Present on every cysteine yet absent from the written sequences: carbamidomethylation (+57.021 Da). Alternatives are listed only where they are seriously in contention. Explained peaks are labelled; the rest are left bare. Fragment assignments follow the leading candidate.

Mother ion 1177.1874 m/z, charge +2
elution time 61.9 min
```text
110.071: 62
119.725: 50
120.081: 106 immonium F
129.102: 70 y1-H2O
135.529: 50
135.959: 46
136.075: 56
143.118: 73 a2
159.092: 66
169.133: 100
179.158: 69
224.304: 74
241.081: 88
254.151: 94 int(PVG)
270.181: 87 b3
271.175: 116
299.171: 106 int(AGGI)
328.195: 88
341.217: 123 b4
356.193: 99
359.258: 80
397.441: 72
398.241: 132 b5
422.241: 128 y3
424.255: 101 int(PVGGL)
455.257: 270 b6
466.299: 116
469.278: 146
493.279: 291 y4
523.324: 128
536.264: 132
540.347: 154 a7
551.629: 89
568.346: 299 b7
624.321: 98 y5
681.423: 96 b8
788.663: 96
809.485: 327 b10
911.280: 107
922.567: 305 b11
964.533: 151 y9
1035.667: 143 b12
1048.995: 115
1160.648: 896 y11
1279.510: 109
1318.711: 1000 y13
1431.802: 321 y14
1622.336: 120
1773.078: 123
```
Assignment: GLVAGGIIGALLGTPVGGLLMAFQK
Confidence in the match: confident, 99%
Mods: none; Elemental formula: C109H185N27O28S; Calculated monoisotopic mass: 2352.3603 Da; Error: -0.0 ppm; Share of listed intensity explained: 69%; Bond coverage: 14 of 24; Neutral mass: 2352.360 Da

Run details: The sample derives from Homo sapiens. Peptides were produced with trypsin as the protease. Which fragmentation method? HCD.